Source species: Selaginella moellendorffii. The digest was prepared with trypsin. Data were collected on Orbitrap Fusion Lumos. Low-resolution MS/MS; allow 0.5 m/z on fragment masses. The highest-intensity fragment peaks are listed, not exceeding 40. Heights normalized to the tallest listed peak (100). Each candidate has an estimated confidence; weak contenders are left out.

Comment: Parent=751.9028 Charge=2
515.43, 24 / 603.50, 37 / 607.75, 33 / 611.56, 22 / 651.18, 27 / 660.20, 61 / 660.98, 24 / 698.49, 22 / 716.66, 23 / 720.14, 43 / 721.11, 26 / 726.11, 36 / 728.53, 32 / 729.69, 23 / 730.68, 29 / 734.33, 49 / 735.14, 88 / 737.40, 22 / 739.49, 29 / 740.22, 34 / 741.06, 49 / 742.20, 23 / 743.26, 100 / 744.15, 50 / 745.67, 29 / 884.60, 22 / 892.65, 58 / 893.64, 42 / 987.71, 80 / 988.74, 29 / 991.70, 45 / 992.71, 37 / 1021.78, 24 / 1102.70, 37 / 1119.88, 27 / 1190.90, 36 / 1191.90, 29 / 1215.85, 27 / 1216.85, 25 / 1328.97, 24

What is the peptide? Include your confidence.
ALQAQVM[+15.9949]ETNILR
Probability: 0.99
Alternative assignments: none

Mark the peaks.
* 515.43 = y4
* 745.67 = y6
* 892.65 = y7
* 991.70 = y8
* 1119.88 = y9
* 1190.90 = y10
* 660.20 = y11^2
* 716.66 = y12^2
* 611.56 = b6
* 988.74 = b9
* 1102.70 = b10
* 1215.85 = b11
* 1328.97 = b12
* 651.18 = y11-H2O^2
* 743.26 = parent-H2O^2
* 893.64 = y7 iso1
* 1191.90 = y10 iso1
* 1216.85 = b11 iso1

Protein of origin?
Uncharacterized protein (SELMODRAFT_444132, D8S771), residues 1258 to 1270 (shared; other genes: 1).

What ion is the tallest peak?
The identity of the m/z 743.26 peak is parent-H2O^2: the whole peptide after loss of water.

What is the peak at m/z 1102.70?
At m/z 1102.70: b10, corresponding to the first 10 residues (ALQAQVMETN), charge 1+.